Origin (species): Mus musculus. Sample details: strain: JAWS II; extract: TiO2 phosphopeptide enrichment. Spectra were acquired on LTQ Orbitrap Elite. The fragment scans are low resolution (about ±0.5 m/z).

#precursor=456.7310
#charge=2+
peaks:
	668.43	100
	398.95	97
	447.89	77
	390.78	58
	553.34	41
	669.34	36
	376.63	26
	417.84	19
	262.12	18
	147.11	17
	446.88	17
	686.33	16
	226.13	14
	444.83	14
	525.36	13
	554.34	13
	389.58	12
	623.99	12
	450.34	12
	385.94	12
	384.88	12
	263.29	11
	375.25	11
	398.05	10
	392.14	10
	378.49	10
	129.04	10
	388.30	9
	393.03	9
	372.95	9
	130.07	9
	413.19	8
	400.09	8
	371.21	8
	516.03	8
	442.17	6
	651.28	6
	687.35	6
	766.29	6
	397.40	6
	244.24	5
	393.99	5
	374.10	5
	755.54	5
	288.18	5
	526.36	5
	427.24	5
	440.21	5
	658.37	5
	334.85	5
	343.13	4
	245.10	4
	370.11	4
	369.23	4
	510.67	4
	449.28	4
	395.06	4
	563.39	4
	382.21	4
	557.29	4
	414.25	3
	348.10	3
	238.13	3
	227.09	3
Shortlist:
- RTLS[Phospho]IDK (0.90)
- KIKS[Phospho]DNK (0.05)
PTMs: phosphorylation on S4
Formula: C35H66N11O15P
Precursor neutral mass: 911.447 Da
Order taken from the database: R1-L3
Identified fragments (first sequence): 129.04 [a1+ or y1-H2O+]; 147.11 [y1+]; 262.12 [y2+]; 343.13 [a3+]; 371.21 [b3+]; 375.25 [y3+]; 440.21 [b4-H3PO4+]; 447.89 [p-H2O++]; 553.34 [b5-H3PO4+]; 554.34 [b5-H3PO4+ isotope]; 557.29 [y5-H3PO4+]; 651.28 [b5+]; 658.37 [y6-H3PO4+]; 668.43 [b6-H3PO4+]; 669.34 [b6-H3PO4+ isotope]; 766.29 [b6+]